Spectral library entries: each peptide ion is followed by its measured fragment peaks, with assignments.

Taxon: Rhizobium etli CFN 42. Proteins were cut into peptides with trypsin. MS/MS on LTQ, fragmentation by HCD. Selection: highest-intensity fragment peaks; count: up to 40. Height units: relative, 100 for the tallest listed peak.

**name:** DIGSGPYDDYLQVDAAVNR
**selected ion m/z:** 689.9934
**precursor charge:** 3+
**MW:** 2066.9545
129.11, 78%
136.08, 47% = immonium Y
138.06, 14%
157.13, 21%
175.12, 39% = y1
178.27, 27%
201.12, 61% = a2
229.12, 20% = b2
231.15, 14%
242.15, 18% = int. LQ
313.19, 27%
341.15, 16%
384.22, 14%
388.23, 21% = y3
459.27, 28% = y4
464.26, 14%
476.28, 14%
530.31, 51% = y5
569.27, 42%
588.81, 23%
589.37, 13%
645.33, 100% = y6
650.33, 24%
720.41, 22%
744.40, 82% = y7
785.45, 34%
797.40, 37%
855.43, 15% = y8-NH3
867.48, 17%
872.46, 50% = y8
920.36, 15% = b9
924.50, 85%
985.54, 14% = y9
995.54, 58%
1040.48, 19%
1065.42, 15% = b10-H2O
1066.57, 61%
1083.43, 27% = b10
1137.54, 36%
1160.63, 21%
Certainty: high

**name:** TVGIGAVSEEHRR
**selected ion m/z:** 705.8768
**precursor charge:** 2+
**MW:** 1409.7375
156.08, 7%
173.13, 48% = a2
175.12, 56% = y1
178.27, 28%
201.12, 23% = b2
249.10, 11%
258.15, 47% = b3
343.23, 12%
363.14, 15%
468.28, 31% = y3
481.28, 10% = b6-H2O
512.25, 11% = y9-NH3++
520.77, 12% = y9++
568.79, 7% = y10-NH3++
577.31, 9% = y10++
597.31, 28%
597.81, 10%
605.82, 45% = y11++
640.25, 10%
641.42, 9%
642.35, 15%
655.35, 12% = y12++
671.27, 12%
683.86, 71%
688.36, 20%
696.87, 70% = precursor-H2O++
697.37, 100% = precursor-NH3++
796.37, 25% = y6-NH3
813.40, 9% = y6
866.41, 8%
895.44, 12% = y7-NH3
912.47, 9% = y7
966.47, 8% = y8-NH3
980.49, 11%
1023.50, 46% = y9-NH3
1040.53, 34% = y9
1193.60, 25% = y11-NH3
1210.63, 21% = y11
1236.64, 31% = b12
1254.65, 22%
Certainty: high